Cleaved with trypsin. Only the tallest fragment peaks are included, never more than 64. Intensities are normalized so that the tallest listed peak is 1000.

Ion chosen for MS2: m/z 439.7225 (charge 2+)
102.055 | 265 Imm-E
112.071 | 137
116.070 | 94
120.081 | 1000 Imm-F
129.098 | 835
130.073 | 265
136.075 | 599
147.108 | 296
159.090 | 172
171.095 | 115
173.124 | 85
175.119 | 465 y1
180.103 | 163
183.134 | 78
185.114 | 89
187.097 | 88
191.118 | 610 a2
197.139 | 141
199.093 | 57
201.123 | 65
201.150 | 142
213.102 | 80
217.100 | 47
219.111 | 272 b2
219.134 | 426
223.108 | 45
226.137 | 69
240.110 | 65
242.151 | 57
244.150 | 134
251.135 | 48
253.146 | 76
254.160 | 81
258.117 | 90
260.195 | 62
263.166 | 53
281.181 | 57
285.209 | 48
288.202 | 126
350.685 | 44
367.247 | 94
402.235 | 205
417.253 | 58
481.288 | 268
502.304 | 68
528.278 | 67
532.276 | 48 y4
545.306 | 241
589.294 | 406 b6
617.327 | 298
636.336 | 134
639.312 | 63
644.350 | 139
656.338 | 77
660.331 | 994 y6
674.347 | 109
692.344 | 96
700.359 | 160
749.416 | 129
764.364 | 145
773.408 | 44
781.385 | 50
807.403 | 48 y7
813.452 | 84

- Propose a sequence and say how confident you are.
  AFAGEIDR
Probability: 0.99
Lower-ranked matches: -

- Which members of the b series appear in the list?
  b2 and b6.

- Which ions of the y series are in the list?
  y1, y4, y6 and y7.

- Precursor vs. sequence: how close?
  A theoretical m/z of 439.7220 puts the error at +1.2 ppm.

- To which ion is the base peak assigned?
  Ion: Imm-F. m/z: 120.081. Corresponds to the immonium ion of phenylalanine.